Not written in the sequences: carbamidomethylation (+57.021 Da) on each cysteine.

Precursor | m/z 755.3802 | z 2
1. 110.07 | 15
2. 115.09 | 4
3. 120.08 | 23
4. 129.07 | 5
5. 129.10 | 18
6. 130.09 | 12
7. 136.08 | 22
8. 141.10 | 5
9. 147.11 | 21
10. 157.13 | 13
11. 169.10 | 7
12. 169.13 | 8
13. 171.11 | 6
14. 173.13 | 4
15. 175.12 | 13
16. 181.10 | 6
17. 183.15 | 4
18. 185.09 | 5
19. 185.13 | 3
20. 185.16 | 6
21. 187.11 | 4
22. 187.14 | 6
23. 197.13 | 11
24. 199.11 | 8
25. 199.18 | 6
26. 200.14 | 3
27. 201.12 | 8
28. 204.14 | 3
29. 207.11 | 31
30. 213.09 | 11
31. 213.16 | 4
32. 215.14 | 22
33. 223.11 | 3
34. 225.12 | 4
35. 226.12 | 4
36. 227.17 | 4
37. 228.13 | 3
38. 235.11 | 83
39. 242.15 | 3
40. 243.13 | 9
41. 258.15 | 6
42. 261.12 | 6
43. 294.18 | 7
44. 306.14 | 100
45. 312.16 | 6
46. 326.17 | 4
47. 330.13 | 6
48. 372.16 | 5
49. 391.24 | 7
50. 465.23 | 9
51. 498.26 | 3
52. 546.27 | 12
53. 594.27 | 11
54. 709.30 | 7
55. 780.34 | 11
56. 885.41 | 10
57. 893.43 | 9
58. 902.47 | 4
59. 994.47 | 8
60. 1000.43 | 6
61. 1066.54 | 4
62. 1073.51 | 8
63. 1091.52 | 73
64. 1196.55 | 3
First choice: SFAIPTLADEGSSSK
Match probability: 99%
PTMs: none | Chemical formula: C65H104N16O25 | Calculated monoisotopic mass: 1508.7359 Da | Mass error: +6.6 ppm | Share of listed intensity explained: 68% | Organism: Caenorhabditis elegans | Precursor neutral mass: 1508.746 Da | Stretches of unproven order: S1-F2, G11-S14
Fragment matches: immonium F 120.08; y1-H2O 129.10; y1-NH3 130.09; y1 147.11; AI-CO internal 157.13; PT-CO internal 171.11; PT-H2O internal 181.10; AI internal 185.13; TL-CO internal 187.14; TL-H2O internal 197.13; PT internal 199.11; a2 207.11; TL internal 215.14; b2 235.11; b3 306.14; y5 465.23; PTLAD internal 498.26; y11 2+ 546.27; y6 594.27; y7 709.30; y8 780.34; y9 893.43; y10 994.47; y11-H2O 1073.51; y11 1091.52

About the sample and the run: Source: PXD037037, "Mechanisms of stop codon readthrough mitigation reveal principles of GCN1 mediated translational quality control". The study covers Caenorhabditis elegans and Homo sapiens. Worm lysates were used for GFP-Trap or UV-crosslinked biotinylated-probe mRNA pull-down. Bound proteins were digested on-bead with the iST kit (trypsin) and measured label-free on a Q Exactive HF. Cleavage enzyme: trypsin. Note that the data were acquired on Q Exactive HF with HCD fragmentation.